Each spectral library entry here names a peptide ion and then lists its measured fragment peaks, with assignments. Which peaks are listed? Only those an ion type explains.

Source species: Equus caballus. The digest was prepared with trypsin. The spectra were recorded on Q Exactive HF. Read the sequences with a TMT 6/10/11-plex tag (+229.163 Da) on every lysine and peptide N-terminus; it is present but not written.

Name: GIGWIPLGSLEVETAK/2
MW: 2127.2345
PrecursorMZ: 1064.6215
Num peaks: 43
159.092 2 immonium W
183.149 4 IP-CO internal
211.144 4 IP internal
230.170 49 intact tag
244.108 2 GW internal
259.197 3 a1
268.165 3 PLG internal
287.192 19 b1
355.197 5 PLGS internal
372.281 16 a2
376.276 28 y1
400.276 19 b2
430.286 2 y2-NH3
447.313 17 y2
457.297 35 b3
468.281 2 PLGSL internal
548.360 24 y3
597.324 8 PLGSLE internal
615.381 51 a4
643.376 100 b4
659.393 3 y4-H2O
677.403 18 y4
728.465 23 a5
756.460 62 b5
776.471 14 y5
853.513 2 b6
905.514 8 y6
938.603 2 a7
966.597 5 b7
1018.598 5 y7
1023.619 3 b8
1056.121 3 precursor-NH3^2
1105.631 5 y8
1110.649 3 b9
1162.652 14 y9
1223.738 2 b10
1275.736 4 y10
1352.779 5 b11
1354.781 7 y11-H2O
1372.789 62 y11
1451.847 2 b12
1485.872 6 y12
1728.974 3 y14
Match probability: 99%

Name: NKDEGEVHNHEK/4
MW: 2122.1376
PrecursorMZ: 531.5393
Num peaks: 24
110.072 100 immonium H
230.170 28 intact tag
252.109 8 HN internal
321.692 15 y3^2
370.200 4 y4-NH3^2
376.275 32 y1
378.713 7 y4^2
408.752 10 b3^2
438.729 4 y5-NH3^2
447.245 4 y5^2
487.307 4 y2-H2O
494.596 4 b9^3
501.785 6 b5^2
505.318 33 y2
527.286 7 precursor-NH3^4
527.536 8 precursor-NH3^4 13C
566.306 46 b6^2
615.840 26 b7^2
642.377 18 y3
684.369 9 b8^2
741.391 7 b9^2
741.891 7 b9^2 13C
756.420 8 y4
1131.605 9 b6
Match probability: 99%

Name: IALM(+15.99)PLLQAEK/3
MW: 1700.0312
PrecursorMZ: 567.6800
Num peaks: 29
183.149 54 PL-CO internal
211.144 13 PL internal
230.170 41 intact tag
242.150 5 LQ internal
245.095 3 M(+15.99)P internal
315.259 10 a1
324.228 2 PLL internal
343.254 16 b1
343.705 8 y4-H2O^2
376.275 35 y1
386.296 2 a2
414.291 30 b2
487.307 8 y2-H2O
499.380 5 a3
505.317 31 y2
527.375 100 b3
558.343 2 y3-H2O
576.355 47 y3
610.412 23 b4-CH4SO
674.410 95 b4
686.404 7 y4-H2O
687.386 15 y4-NH3
704.413 32 y4
817.497 26 y5
820.549 4 b6-CH4SO
856.552 3 a6
884.547 8 b6
997.631 2 b7
1027.630 2 y7
Match probability: 99%